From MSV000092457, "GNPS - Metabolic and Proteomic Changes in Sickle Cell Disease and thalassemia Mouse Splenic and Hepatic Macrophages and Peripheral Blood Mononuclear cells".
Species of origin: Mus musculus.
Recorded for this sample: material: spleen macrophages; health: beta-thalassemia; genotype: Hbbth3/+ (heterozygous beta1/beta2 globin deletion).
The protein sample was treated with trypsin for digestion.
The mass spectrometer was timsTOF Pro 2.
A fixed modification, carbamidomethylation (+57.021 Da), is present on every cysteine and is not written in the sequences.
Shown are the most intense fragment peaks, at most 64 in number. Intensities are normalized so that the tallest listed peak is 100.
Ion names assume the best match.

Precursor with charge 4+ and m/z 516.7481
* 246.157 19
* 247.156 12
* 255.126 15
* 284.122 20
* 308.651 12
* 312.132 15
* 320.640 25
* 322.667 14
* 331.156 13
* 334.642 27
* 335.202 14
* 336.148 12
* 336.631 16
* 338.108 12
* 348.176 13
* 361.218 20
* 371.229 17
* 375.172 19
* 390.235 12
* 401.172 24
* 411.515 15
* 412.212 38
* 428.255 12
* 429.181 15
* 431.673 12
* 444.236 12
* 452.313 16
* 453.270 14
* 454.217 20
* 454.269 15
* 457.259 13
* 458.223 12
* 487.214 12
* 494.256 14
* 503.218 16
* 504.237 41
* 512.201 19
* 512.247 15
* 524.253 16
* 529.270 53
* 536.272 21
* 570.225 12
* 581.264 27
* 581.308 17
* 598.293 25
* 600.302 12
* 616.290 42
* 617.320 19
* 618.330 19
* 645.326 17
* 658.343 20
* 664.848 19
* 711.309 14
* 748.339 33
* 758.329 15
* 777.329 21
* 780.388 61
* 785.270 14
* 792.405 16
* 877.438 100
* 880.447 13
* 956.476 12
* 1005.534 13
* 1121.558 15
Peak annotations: 246.157 (y2+), 504.237 (y4+), 617.320 (y5+), 780.388 (y6+), 877.438 (y7+), 1005.534 (y8+), 529.270 (b4+), 487.214 (y4-NH3+), 600.302 (y5-NH3+), 336.148 (b5-H2O++), 758.329 (b6-H2O+), 512.247 (prec-H2O++++), 284.122 (internal PAD)
Assignment: KREDCSPADKPYIEEAR - 90%
Modified residues: only the fixed ones | Mass error: -5.3 ppm | Intensity explained: 30% | Cleavages seen: 7 of 16 | Protein: Carboxymethylenebutenolidase homolog (Cmbl, Q8R1G2) | Observed mass: 2062.963 Da | Order taken from the database: K1-D4, C5-D9, A16-R17